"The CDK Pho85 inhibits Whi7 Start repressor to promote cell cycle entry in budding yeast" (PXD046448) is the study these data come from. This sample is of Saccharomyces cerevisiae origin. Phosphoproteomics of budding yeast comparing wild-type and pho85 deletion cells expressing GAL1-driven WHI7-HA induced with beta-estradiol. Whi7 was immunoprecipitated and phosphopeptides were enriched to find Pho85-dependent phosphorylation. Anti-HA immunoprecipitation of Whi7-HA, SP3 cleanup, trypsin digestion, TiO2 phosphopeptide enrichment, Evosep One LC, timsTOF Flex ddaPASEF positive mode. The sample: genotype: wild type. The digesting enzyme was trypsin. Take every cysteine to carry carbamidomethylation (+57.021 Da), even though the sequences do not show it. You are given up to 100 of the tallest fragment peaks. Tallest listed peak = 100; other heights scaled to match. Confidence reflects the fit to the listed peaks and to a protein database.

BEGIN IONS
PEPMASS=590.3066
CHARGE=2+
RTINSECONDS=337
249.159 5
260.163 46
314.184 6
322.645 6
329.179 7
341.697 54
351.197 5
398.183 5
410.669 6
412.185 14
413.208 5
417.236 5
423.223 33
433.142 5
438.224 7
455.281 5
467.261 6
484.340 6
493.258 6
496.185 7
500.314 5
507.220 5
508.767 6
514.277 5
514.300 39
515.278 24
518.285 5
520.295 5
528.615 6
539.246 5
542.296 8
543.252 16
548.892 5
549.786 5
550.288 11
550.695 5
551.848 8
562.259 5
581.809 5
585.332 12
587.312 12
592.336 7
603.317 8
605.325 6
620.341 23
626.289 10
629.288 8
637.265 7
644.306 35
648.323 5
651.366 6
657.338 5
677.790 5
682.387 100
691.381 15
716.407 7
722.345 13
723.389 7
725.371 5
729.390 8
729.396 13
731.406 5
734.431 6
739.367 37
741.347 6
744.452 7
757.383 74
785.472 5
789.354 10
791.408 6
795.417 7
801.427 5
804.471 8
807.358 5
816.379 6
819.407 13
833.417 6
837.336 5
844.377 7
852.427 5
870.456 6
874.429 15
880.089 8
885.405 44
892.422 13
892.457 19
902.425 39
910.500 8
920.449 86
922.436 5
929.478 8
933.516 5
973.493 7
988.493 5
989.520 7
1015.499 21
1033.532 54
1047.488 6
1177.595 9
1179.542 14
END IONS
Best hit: DNAKNTLYLQ
Reliability: 0.98
Lower-ranked matches: none
Elemental formula: C51H82N14O18
Calculated monoisotopic mass: 1178.5932 Da
Mass error: +4.7 ppm
Peptide ends: one end was not made by the enzyme
Ion assignments: y2 260.163, y3 423.223, b5 543.252, b6 644.306, b7 757.383, b8 920.449, b9 1033.532, y8-NH3 933.516, y8-NH3^2+ 467.261, b4-NH3 412.185, b6-H2O 626.289, b7-H2O 739.367, b8-H2O 902.425, a7 729.390, a8 892.457, NAK internal 314.184